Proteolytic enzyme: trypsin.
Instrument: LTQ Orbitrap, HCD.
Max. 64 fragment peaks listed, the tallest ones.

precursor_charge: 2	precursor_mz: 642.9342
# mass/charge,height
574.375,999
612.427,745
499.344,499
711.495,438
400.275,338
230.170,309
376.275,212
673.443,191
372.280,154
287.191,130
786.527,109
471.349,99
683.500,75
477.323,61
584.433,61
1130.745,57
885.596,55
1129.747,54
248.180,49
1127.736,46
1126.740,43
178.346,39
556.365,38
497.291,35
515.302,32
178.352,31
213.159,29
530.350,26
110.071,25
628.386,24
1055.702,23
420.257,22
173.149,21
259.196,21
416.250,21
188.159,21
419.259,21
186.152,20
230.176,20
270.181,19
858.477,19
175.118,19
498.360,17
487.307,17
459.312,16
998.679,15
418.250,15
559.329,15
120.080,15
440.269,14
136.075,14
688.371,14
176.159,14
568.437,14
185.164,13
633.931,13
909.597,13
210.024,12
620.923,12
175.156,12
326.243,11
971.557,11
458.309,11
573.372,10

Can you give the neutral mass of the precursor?
It is 1283.854 Da, since (m/z − 1.00728) × 2 gives that value.

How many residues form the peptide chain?
The peptide has 8 residues.

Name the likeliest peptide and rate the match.
1. [TMT6plex]-GLVLVPTK[TMT6plex] - 99%

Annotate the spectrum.
185.164 is int(LV-CO); 213.159 is int(LV); 230.170 is cleaved tag; 259.196 is a1; 287.191 is b1; 326.243 is int(LVL); 372.280 is a2; 376.275 is y1; 400.275 is b2; 459.312 is y2-H2O; 471.349 is a3; 477.323 is y2; 499.344 is b3; 556.365 is y3-H2O; 574.375 is y3; 584.433 is a4; 612.427 is b4; 633.931 is prec-H2O(2+); 673.443 is y4; 683.500 is a5; 711.495 is b5; 786.527 is y5; 885.596 is y6; 909.597 is b7; 998.679 is y7